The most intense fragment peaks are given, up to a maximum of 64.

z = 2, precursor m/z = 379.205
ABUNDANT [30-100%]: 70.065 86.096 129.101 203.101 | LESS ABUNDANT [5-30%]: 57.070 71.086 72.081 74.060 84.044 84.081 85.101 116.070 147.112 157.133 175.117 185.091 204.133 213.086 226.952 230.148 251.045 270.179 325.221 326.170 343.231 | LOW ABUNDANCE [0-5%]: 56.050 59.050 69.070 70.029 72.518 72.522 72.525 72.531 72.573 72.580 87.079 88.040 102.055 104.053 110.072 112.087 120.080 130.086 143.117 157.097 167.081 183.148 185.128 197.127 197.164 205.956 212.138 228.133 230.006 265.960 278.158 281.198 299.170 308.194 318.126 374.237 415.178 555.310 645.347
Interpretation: TKIPDPS
Reliability: 90%
Also possible: -
Molecular formula: C33H56N8O12 | Calculated mass: 756.4018 Da | Share of listed intensity explained: 55% | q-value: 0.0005 | Protein: Polysaccharide lyase-like protein (NITMOv2_3466, A0A0K2GFX5) | Taxon: Nitrospira moscoviensis | Precursor neutral mass: 756.395 Da
Assignments:
y2	203.101
y3	318.126
y4	415.178
b2	230.148
b3	343.231
b5	555.310
b5^2+	278.158
y1-H2O	88.040
y2-H2O	185.091
b2-H2O	212.138
b3-H2O	325.221
a1	74.060
internal PD	213.086
internal IPD	326.170
immonium P	70.065
immonium K-NH3	84.081
immonium L/I	86.096

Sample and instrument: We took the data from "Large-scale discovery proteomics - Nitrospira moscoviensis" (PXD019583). The sample comes from Nitrospira moscoviensis. The digest was prepared with trypsin. Data acquired on Q Exactive.